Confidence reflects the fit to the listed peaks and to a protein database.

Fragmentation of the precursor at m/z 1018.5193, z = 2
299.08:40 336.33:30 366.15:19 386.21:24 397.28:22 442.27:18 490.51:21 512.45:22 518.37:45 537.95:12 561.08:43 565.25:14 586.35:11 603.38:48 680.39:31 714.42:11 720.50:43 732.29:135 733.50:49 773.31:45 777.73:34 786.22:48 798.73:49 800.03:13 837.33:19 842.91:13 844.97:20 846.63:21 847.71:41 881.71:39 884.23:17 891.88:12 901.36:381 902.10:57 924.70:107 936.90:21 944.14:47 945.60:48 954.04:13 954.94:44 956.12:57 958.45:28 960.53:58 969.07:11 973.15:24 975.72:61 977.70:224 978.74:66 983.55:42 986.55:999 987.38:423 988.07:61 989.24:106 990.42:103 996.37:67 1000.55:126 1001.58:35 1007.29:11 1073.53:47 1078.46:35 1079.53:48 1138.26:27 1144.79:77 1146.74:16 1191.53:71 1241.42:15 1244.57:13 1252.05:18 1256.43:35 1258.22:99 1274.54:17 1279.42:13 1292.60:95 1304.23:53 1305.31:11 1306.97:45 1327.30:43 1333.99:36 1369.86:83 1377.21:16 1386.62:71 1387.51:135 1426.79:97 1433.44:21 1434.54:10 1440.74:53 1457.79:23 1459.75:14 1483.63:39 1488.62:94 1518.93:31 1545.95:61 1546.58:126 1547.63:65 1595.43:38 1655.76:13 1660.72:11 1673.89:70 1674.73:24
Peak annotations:
- y5+, 603.38
- y6+, 732.29
- y14++, 773.31
- y17++, 901.36
- y8+, 958.45
- b10-H2O+, 989.24
- b10+, 1007.29
- b11+, 1078.46
- b12+, 1191.53
- y12+, 1387.51
- b14+, 1433.44
- b14+ iso1, 1434.54
- y13+, 1488.62
- b15+, 1546.58
- b15+ iso1, 1547.63
- y16+, 1673.89
- y16+ iso1, 1674.73
Matches:
#1 SM[Oxidation]KGAGTNEDALIEILTTR - 99%
PTMs: oxidation on M2 | Elemental formula: C84H146N24O32S | Calculated mass: 2035.0256 Da | Intensity explained: 23% | Source protein: Annexin A3 (ANXA3, P12429) | Location: 102-120 | Organism: Homo sapiens

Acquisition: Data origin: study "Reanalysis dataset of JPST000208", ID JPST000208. The specimen is from Homo sapiens. Recorded for this sample: material: cultured cells; health: colorectal cancer; mixed cell lines: SW480 (non-metastatic) and SW620 (metastatic). Cleaved with trypsin. Run on LTQ Orbitrap Velos. Low-resolution MS/MS; allow 0.5 m/z on fragment masses.